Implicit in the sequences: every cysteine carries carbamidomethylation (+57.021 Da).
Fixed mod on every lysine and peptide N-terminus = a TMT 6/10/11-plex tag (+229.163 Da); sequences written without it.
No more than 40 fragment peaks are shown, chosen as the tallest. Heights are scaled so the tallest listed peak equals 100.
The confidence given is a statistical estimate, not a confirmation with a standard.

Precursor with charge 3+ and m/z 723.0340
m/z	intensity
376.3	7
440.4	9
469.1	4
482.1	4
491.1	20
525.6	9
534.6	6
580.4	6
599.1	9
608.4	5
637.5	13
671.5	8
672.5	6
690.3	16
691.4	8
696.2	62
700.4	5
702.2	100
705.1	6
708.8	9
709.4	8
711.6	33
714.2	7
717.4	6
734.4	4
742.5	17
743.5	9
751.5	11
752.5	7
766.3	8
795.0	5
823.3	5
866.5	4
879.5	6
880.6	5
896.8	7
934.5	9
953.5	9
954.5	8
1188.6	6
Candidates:
- APSSVAHTSM(ox)SDNGGFK (confidence 99%)
Modifications: oxidation on M10
Calculated mass: 2166.0781 Da
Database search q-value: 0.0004
Order taken from the database: A1-V5, G15-F16
Assignments: y1 = 376.3 | b7(2+) = 440.4 | b8(2+) = 491.1 | b9-H2O(2+) = 525.6 | b9(2+) = 534.6 | y3 = 580.4 | b10-H2O(2+) = 599.1 | y4 = 637.5 | b5 = 671.5 | b12(2+) = 708.8 | y5-NH3 = 734.4 | b6 = 742.5 | b6+i = 743.5 | y5 = 751.5 | y5+i = 752.5 | b13(2+) = 766.3 | y6 = 866.5 | b7 = 879.5 | y7 = 953.5

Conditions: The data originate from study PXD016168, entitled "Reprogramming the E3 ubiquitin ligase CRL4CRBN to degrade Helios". Sample origin: Homo sapiens. The sample: run type: fraction series; strain: Jurkat; material: cells; health: T-cell acute lymphoblastic leukemia cell line; time: 4 hours; tmt channels: vehicle (DMSO) x3, ALV1 1 µM, ALV2 1 µM; fraction: 24. Digest: trypsin. The instrument was Orbitrap Fusion Lumos, and the fragmentation method was CID. Expect fragment mass errors of up to 0.5 m/z.